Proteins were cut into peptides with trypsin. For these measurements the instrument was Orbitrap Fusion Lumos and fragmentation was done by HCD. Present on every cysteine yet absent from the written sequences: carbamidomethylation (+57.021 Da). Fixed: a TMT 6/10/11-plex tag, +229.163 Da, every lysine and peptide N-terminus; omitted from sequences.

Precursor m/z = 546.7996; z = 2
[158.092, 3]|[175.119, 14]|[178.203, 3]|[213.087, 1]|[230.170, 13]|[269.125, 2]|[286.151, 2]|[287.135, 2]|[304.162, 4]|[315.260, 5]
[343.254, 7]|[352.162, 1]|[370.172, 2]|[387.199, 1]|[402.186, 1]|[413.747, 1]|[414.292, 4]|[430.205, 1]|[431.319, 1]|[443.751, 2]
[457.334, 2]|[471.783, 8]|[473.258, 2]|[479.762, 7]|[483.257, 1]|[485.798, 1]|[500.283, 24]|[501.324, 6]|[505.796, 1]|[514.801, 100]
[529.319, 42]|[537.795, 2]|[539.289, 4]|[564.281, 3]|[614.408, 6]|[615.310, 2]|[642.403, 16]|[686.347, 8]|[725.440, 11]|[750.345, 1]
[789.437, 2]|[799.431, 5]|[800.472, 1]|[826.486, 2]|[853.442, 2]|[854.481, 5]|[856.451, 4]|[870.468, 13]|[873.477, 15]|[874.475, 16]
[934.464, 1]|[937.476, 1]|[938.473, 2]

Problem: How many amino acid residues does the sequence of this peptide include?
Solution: It has 7 residues.

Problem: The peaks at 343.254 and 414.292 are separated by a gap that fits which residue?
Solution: Observed difference: 71.038. Matching residue: alanine (A). Residue mass: 71.037.

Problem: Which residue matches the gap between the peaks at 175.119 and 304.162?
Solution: For a gap of 129.043, the match is glutamate (E), with residue mass 129.043.

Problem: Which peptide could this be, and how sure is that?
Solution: LADLM[+15.9949]ER
Match confidence: 99%

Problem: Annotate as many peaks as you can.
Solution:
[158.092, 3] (y1-NH3)|[175.119, 14] (y1)|[178.203, 3] (none)|[213.087, 1] (none)|[230.170, 13] (tag ion)|[269.125, 2] (none)|[286.151, 2] (y2-H2O)|[287.135, 2] (y2-NH3)|[304.162, 4] (y2)|[315.260, 5] (a1)
[343.254, 7] (b1)|[352.162, 1] (none)|[370.172, 2] (none)|[387.199, 1] (y3-CH4SO)|[402.186, 1] (none)|[413.747, 1] (none)|[414.292, 4] (b2)|[430.205, 1] (none)|[431.319, 1] (none)|[443.751, 2] (none)
[457.334, 2] (none)|[471.783, 8] (none)|[473.258, 2] (none)|[479.762, 7] (none)|[483.257, 1] (none)|[485.798, 1] (none)|[500.283, 24] (y4-CH4SO)|[501.324, 6] (a3)|[505.796, 1] (none)|[514.801, 100] (prec-CH4SO++)
[529.319, 42] (b3)|[537.795, 2] (prec-H2O++)|[539.289, 4] (none)|[564.281, 3] (y4)|[614.408, 6] (a4)|[615.310, 2] (y5-CH4SO)|[642.403, 16] (b4)|[686.347, 8] (y6-CH4SO)|[725.440, 11] (b5-CH4SO)|[750.345, 1] (y6)
[789.437, 2] (b5)|[799.431, 5] (none)|[800.472, 1] (none)|[826.486, 2] (none)|[853.442, 2] (none)|[854.481, 5] (b6-CH4SO)|[856.451, 4] (none)|[870.468, 13] (none)|[873.477, 15] (none)|[874.475, 16] (none)
[934.464, 1] (none)|[937.476, 1] (none)|[938.473, 2] (none)

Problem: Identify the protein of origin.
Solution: Aldehyde dehydrogenase 1A1 (Aldh1a1, P24549), residues 92 to 98; it is shared, with other genes numbering 1.

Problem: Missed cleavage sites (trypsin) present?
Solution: It has none.